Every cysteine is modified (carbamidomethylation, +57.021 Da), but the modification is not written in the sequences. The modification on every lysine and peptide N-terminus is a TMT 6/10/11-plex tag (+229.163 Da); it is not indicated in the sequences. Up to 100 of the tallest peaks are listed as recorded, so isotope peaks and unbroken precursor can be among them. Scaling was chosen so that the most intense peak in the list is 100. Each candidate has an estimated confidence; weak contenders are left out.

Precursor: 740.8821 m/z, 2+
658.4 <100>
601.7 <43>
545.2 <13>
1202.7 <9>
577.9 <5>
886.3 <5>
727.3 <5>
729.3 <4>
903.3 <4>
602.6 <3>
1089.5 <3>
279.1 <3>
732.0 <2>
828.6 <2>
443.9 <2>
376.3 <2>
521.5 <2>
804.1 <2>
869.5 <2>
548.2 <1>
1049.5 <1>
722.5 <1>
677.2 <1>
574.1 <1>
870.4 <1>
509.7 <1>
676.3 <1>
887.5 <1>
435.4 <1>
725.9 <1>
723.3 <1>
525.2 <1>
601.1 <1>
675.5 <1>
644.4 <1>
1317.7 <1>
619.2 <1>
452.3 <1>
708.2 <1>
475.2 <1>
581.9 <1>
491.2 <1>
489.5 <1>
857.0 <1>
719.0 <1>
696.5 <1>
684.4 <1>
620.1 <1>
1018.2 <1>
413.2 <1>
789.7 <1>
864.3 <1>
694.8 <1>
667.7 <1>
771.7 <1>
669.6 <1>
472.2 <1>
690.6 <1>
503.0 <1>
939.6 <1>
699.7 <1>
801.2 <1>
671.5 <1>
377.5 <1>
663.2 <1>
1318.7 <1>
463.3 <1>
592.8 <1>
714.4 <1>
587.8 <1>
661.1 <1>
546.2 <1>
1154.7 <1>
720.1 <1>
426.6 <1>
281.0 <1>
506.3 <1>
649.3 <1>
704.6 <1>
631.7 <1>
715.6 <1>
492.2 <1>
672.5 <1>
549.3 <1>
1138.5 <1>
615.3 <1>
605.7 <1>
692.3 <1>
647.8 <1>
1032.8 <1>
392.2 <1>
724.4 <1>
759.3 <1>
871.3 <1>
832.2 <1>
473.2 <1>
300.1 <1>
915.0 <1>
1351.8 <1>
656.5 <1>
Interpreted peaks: 279.1 (y2 +IF) | 903.3 (b6) | 1089.5 (b8 +DA) | 545.2 (b8^2) | 1202.7 (b9 +L) | 886.3 (b6-17) | 732.0 (p-18^2) | 887.5 (b6-17 M+1)
ID: ECDGLVDALIF [good, 90%]
Chemical formula: C63[13C]4H106N13[15N]O21S | Calculated monoisotopic mass: 1479.7482 Da | Intensity explained: 15% | Bonds covered: 3 of 10 | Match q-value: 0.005 | Taxon: Homo sapiens | Cleavage: one end was not made by the enzyme

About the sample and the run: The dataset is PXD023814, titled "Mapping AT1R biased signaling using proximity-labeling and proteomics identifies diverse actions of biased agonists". The sample under study is from Homo sapiens. Experimental condition: material: cells (streptavidin-enriched proximity-labeled proteins); genotype: doxycycline-inducible AT1R-APEX overexpression; extract: biotin-streptavidin enrichment; method: TMT multiplexed labeling, Orbitrap. Peptides were produced with trypsin as the protease. Fragmentation by CID. Fragments were measured at unit resolution, so match them within 0.5 m/z.